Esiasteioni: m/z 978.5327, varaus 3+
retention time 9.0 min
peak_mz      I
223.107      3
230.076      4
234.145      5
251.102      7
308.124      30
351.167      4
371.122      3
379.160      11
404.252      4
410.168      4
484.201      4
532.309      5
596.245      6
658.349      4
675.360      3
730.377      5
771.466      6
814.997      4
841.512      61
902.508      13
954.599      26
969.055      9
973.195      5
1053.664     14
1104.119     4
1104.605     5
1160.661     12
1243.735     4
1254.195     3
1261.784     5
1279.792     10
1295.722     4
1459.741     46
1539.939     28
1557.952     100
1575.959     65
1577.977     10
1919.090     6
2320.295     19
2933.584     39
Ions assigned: y2 (234.145); y6 (532.309); y9 (841.512); y10 (954.599); y11 (1053.664); y21 2+ (1104.119); y22 (2320.295); y22 2+ (1160.661); b2 (230.076); y15-H2O 2+ (771.466); y24-NH3 2+ (1295.722); b4-H2O (410.168); b5-H2O (596.245); precursor (2933.584); internal YTN (379.160)
Candidate: DNPTWLDKISGFYTNKVLPLVGGAISK
P(correct): 0.90
PTMs: none; Elemental formula: C136H213N33O39; Calculated monoisotopic mass: 2932.5698 Da; Precursor mass error: +2.2 ppm; Backbone bonds with an ion: 8 of 26; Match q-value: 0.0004; Neutral mass: 2932.576 Da; Order not shown by the fragments: D1-N2, P3-W5, D7-K16, P19-V21, G22-I25, S26-K27

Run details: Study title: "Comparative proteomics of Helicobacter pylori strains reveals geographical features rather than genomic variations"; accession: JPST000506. Experimental condition: organism: Helicobacter pylori. The protease used was trypsin.